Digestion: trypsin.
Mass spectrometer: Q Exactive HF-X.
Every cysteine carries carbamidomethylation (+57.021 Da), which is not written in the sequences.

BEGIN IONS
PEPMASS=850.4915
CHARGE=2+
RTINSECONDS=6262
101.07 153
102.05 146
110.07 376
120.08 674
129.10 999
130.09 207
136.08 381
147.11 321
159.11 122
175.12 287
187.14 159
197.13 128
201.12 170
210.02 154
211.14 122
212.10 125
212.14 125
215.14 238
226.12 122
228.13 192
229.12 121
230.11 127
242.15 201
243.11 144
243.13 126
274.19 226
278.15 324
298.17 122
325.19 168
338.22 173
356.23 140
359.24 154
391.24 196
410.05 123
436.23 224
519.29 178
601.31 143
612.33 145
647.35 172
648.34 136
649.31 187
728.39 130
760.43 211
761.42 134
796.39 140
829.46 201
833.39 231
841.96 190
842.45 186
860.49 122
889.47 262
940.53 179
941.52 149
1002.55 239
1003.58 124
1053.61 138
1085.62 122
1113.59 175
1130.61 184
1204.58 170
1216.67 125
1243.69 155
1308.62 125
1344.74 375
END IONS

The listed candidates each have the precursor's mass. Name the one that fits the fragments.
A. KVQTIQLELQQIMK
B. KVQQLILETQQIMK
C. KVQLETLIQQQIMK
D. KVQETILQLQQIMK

Selected: A, KVQTIQLELQQIMK. Matching the b and y ions to the spectrum gives 14 for A, 8 for B, 8 for C and 10 for D.

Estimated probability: 0.99
Annotated peaks: 101.07 = immonium Q, 102.05 = immonium E, 129.10 = y1-H2O, 130.09 = y1-NH3, 147.11 = y1, 211.14 = b2-NH3, 278.15 = y2, 338.22 = b3-H2O, 356.23 = b3, 391.24 = y3, 436.23 = y7-H2O++, 519.29 = y4, 647.35 = y5, 728.39 = y12-NH3++, 760.43 = y6, 841.96 = precursor-NH3++, 889.47 = y7, 940.53 = b8, 1002.55 = y8, 1053.61 = b9, 1113.59 = y9-NH3, 1130.61 = y9, 1243.69 = y10, 1344.74 = y11